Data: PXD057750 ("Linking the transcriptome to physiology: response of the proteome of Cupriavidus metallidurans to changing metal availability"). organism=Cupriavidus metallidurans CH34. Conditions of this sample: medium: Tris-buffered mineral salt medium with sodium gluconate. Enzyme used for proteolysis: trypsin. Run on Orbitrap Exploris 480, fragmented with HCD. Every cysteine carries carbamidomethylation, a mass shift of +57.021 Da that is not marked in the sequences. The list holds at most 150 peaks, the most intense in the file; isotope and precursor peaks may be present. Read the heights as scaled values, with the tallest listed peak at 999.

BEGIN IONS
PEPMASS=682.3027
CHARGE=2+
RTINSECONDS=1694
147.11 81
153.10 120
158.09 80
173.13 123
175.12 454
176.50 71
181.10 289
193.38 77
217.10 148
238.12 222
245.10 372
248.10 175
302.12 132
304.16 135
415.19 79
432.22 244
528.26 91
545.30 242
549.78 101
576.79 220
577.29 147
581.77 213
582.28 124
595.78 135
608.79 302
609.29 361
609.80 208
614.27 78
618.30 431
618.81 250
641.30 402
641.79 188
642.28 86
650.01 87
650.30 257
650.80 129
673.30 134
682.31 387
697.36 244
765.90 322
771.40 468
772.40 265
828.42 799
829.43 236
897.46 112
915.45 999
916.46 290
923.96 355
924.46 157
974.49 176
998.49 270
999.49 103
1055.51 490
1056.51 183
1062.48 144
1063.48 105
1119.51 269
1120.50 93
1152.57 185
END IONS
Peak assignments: y1 +R = 175.12; y2 +E = 304.16; y3 +Q = 432.22; y4 +L = 545.30; y6 +PE = 771.40; y7 +G = 828.42; y8 +S = 915.45; y9 +M(ox) = 1062.48; y10 +G = 1119.51; y11^2 +P = 608.79; b2 +M(ox)P = 245.10; b3 +G = 302.12; y1-NH3 = 158.09; y3-NH3 = 415.19; y9-CH4SO = 998.49; y10-CH4SO = 1055.51; y11-CH4SO = 1152.57; b2-CH4SO = 181.10; b3-CH4SO = 238.12; a2 = 217.10; precursor-CH4SO^2 = 650.30; precursor-H2O^2 = 673.30; y11^2 M+1 = 609.29; y11^2 M+2 = 609.80; precursor-CH4SO^2 M+1 = 650.80; y6 M+1 = 772.40; y7 M+1 = 829.43; y8 M+1 = 916.46; y10-CH4SO M+1 = 1056.51; y9 M+1 = 1063.48
Best match: M(ox)PGM(ox)SGPELQER
Reliability: very high
Modifications: oxidation on M1 and oxidation on M4
Monoisotopic mass: 1362.5908 Da
Mass error: +0.0 ppm
Matched intensity: 62%
Bond coverage: 10 of 11
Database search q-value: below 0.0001
Protein: Two component transcriptional regulator, LuxR family (Rmet_1194, Q1LP46)
Protein positions: 66-77
Taxon: Cupriavidus metallidurans
Observed mass: 1362.591 Da
Order not shown by the fragments: P7-E8